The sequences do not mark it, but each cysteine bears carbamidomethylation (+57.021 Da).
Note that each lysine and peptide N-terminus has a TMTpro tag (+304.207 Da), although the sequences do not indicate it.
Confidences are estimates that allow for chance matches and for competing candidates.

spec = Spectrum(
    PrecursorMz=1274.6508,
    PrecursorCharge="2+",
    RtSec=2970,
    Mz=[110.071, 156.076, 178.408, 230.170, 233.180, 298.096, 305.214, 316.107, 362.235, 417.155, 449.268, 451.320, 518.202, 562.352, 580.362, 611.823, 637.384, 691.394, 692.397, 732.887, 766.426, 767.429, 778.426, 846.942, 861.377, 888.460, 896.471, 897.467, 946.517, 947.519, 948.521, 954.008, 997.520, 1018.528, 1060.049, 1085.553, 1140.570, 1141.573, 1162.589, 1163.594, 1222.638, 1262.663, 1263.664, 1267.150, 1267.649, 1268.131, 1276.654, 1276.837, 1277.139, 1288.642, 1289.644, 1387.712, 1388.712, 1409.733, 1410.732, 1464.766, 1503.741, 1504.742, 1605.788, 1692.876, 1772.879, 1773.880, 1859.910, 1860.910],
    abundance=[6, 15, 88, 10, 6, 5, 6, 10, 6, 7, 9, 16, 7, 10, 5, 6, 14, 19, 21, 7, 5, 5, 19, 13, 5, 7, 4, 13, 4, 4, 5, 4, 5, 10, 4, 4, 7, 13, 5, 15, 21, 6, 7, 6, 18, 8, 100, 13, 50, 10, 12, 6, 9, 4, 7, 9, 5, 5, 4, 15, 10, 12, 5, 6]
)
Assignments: 451.320 = y1; 580.362 = y2; 637.384 = y3; 766.426 = y4; 1140.570 = y8; 362.235 = b1; 449.268 = b2; 562.352 = b3; 691.394 = b4; 778.426 = b5; 946.517 = b7; 1162.589 = b9; 305.214 = cleaved tag; 947.519 = b7 iso1; 948.521 = b7 iso2
Possible identities:
- GSLESPATDVFGSTEEGEK [high, 99%]
Mods: only the fixed ones
Cleavages seen: 12 of 18
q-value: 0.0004
Protein: 26S proteasome non-ATPase regulatory subunit 12 (PSMD12, O00232)
Location: 331-349
Species: Homo sapiens
Order not fixed by the main ion series: P6-A7, T8-D9, V10-F11, G12-E15

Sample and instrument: Sample organism: Homo sapiens. Conditions of this sample: strain: HCT116; material: cell lysate; extract: soluble fraction after 48-58 °C heat gradient; multiplexed treatments: water control, O-acetyl-ADP-ribose, ADP-ribose, nicotinamide, NAD, AMP (1 mM each). Protein digestion was performed with trypsin. Instrument: Orbitrap Fusion Lumos (fragmentation by HCD).